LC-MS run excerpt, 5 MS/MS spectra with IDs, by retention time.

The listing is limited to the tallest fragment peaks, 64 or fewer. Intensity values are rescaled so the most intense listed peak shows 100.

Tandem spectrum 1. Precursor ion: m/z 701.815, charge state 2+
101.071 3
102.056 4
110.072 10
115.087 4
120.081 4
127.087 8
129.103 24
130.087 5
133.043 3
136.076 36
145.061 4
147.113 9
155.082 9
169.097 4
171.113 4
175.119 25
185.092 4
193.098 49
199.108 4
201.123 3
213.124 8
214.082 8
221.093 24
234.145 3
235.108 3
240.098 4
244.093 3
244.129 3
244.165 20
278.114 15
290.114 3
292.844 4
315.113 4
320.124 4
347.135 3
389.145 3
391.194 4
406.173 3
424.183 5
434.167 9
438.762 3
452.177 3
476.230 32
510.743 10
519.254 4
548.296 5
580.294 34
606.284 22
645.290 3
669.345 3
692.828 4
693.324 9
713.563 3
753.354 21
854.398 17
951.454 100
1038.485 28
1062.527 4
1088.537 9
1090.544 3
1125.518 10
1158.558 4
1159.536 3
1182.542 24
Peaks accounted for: 175.119 y(1) +R, 391.194 y(3) +TD, 519.254 y(4) +Q, 606.284 y(5) +S, 753.354 y(6) +F, 854.398 y(7) +T, 951.454 y(8) +P, 476.230 y(8)^2+, 1038.485 y(9) +S, 1125.518 y(10) +S, 1182.542 y(11) +G, 221.093 b(2) +GY, 278.114 b(3) +G, 452.177 b(5) +SS, 510.743 y(9)-18^2+, 347.135 b(4)-18, 434.167 b(5)-18, 193.098 a(2), 424.183 a(5), 145.061 internal-GS, 171.113 internal-PT-28, 185.092 internal-SP, 199.108 internal-PT, 235.108 internal-FS, 101.071 Q immonium, 120.081 F immonium, 136.076 Y immonium
Top candidate: GYGSSPTFSQTDR
Conf.: very strong, 99%
Explained intensity: 66%

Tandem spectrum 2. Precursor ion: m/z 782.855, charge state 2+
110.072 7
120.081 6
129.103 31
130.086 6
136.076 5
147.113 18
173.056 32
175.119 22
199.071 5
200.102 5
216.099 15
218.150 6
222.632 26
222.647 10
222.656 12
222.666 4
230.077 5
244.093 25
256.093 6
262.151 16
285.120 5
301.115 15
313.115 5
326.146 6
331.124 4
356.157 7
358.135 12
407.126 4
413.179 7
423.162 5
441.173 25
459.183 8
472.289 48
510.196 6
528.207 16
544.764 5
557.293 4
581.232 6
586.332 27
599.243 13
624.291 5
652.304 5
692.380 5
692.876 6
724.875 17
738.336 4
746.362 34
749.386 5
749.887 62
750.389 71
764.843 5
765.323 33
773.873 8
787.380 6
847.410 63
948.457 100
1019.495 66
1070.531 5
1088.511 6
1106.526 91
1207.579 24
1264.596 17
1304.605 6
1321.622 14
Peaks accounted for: 175.119 y(1) +R, 262.151 y(2) +S, 472.289 y(4) +PL, 586.332 y(5) +N, 746.362 y(6) +C(+57.02), 847.410 y(7) +T, 948.457 y(8) +T, 1019.495 y(9) +A, 1106.526 y(10) +S, 1207.579 y(11) +T, 1264.596 y(12) +G, 1321.622 y(13) +G, 173.056 b(2) +N(+0.98)G, 244.093 b(3) +A, 301.115 b(4) +G, 358.135 b(5) +G, 459.183 b(6) +T, 1088.511 y(10)-18, 544.764 y(10)-18^2+, 624.291 y(12)-17^2+, 652.304 y(13)-18^2+, 441.173 b(6)-18, 528.207 b(7)-18, 599.243 b(8)-18, 216.099 a(3)
Top candidate: N(+0.98)GAGGTSATTC(+57.02)NPLSR
Conf.: very strong, 99%
Explained intensity: 61%

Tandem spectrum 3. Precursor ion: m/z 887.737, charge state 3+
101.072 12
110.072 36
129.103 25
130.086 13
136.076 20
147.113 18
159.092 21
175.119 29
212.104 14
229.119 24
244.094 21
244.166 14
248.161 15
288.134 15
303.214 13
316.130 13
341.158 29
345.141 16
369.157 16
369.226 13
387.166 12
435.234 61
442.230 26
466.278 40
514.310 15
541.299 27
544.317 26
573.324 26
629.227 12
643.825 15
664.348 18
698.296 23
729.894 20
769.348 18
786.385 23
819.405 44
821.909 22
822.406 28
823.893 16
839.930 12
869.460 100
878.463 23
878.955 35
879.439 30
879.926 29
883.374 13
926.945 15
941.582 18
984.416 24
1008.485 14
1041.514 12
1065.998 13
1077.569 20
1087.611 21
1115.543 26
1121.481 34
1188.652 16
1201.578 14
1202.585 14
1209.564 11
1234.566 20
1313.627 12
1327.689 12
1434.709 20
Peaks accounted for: 175.119 y(1) +R, 303.214 y(2) +K, 514.310 y(4) +PN, 869.460 y(8), 435.234 y(8)^2+, 1041.514 y(10) +GD, 1313.627 y(13) +SGQ, 819.405 y(16)^2+ +PNL, 926.945 y(18)^2+ +TN, 1008.485 y(19)^2+ +Y, 1065.998 y(20)^2+ +D, 1209.564 y(22)^2+ +TW, 244.094 b(2) +QD, 345.141 b(3) +T, 629.227 b(5)-17, 101.072 a(1), 136.076 Y immonium, 159.092 W immonium
Top candidate: QDTWDYTNPNLSGQGDPGSNPNKR
Conf.: very strong, 99%
Explained intensity: 31%
Likely interfering peptide: VEVNVIHTANPMEHAN/2 at m/z 887.93, with 229.119 b(2), 341.158 y(3), 442.230 b(4), 541.299 b(5), 698.296 y(6), 883.374 y(8), 984.416 y(9), 1077.569 b(10), 1121.481 y(10), 1234.566 y(11), 1434.709 b(13)

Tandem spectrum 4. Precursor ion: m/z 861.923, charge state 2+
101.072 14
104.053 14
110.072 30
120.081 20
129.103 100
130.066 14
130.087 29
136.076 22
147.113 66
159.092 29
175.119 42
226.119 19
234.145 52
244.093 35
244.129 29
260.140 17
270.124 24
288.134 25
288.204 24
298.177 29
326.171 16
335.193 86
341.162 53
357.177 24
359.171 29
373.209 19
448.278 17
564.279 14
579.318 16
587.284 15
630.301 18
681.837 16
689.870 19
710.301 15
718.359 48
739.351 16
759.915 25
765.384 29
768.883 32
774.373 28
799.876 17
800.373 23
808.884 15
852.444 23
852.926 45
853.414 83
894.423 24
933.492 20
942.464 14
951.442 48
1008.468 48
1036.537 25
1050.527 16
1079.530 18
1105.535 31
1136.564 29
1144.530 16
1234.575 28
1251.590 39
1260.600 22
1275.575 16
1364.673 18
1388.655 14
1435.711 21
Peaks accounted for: 147.113 y(1) +K, 234.145 y(2) +S, 335.193 y(3) +T, 448.278 y(4) +I, 579.318 y(5) +M, 765.384 y(7) +GE, 894.423 y(8) +E, 1008.468 y(9) +N, 1136.564 y(10) +K, 1251.590 y(11) +D, 1364.673 y(12) +L, 1435.711 y(13) +A, 718.359 y(13)^2+, 768.883 y(14)^2+ +T, 288.134 b(2) +WT, 359.171 b(3) +A, 587.284 b(5) +LD, 1144.530 b(10), 1275.575 b(11) +M, 1388.655 b(12) +I, 129.103 y(1)-18, 130.087 y(1)-17, 270.124 b(2)-18, 341.162 b(3)-18, 260.140 a(2), 853.414 precursor-17^2+, 244.093 internal-NE, 244.129 internal-DK, 104.053 M immonium, 159.092 W immonium
Top candidate: WTALDKNEGEMITSK
Conf.: very strong, 99%
Explained intensity: 58%

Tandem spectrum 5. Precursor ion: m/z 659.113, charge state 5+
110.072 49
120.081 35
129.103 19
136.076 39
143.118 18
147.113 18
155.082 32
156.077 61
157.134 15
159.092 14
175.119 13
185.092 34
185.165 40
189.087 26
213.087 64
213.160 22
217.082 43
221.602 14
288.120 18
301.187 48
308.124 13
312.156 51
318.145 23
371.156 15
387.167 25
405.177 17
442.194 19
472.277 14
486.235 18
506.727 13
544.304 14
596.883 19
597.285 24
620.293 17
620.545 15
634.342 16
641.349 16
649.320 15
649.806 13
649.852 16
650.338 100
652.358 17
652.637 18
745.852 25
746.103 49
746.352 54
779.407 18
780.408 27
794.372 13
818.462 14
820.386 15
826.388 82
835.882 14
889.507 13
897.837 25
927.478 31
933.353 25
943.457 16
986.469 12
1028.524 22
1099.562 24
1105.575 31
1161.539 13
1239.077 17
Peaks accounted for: 156.077 y(1) +H, 746.352 y(6), 506.727 y(8)^2+ +HE, 835.882 y(14)^2+, 986.469 y(17)^2+ +STI, 1239.077 y(22)^2+, 826.388 y(22)^3+, 596.883 y(27)^5+, 213.087 b(2) +DP, 312.156 b(3) +V, 745.852 b(15)-18^2+, 185.092 a(2), 308.124 internal-GYS, 318.145 internal-PGY, 405.177 internal-PGYS, 110.072 H immonium, 120.081 F immonium, 136.076 Y immonium, 159.092 W immonium
Top candidate: DPVPGYSVPAAEHSTITAWGKDHEKDAFEH
Conf.: strong, 90%
Explained intensity: 38%

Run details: Sample source (organism): Homo sapiens. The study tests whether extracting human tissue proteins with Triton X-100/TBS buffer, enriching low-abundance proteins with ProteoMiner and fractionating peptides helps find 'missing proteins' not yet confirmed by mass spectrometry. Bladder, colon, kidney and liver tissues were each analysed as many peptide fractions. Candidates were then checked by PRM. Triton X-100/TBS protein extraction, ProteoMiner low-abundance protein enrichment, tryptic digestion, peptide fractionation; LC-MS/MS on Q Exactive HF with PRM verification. Conditions of this sample: material: bladder tissue; method: LC-MS/MS, Q Exactive HF. Fragmentation = HCD.